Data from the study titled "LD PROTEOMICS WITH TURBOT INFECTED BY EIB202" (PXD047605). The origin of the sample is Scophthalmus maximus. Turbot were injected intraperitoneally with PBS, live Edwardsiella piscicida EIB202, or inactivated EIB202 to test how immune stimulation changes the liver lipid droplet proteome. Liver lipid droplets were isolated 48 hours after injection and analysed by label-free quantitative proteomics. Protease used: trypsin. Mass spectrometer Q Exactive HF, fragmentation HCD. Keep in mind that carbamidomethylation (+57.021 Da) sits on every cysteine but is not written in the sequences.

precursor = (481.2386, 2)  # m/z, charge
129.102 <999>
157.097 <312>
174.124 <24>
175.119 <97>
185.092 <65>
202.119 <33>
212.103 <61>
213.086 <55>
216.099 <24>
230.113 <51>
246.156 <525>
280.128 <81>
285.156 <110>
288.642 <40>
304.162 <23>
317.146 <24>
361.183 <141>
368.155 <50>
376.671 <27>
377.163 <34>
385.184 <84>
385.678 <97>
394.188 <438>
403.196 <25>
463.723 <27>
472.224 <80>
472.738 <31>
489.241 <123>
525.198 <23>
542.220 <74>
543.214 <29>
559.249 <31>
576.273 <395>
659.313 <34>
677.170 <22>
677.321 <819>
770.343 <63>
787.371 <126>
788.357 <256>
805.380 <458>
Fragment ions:
a2: 129.102
y6: 677.321
y2: 246.156
y7: 805.380
y7-H2O 2+: 394.188
y5: 576.273
b2: 157.097
y7-NH3: 788.357
y3: 361.183
y4: 489.241
b3: 285.156
y1: 175.119
y5-NH3 2+: 280.128
QT-H2O internal: 212.103
QT internal: 230.113
y5 2+: 288.642
y6-H2O: 659.313
QT-CO internal: 202.119
y5-NH3: 559.249
y7 2+: 403.196
QTS internal: 317.146
SQ internal: 216.099
Proposed sequence: GVQTSQDAR (confident)
Theoretical neutral mass: 960.4625 Da | Bonds covered: 7 of 8 | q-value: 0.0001 | Precursor neutral mass: 960.463 Da | Order not shown by the fragments: G1-V2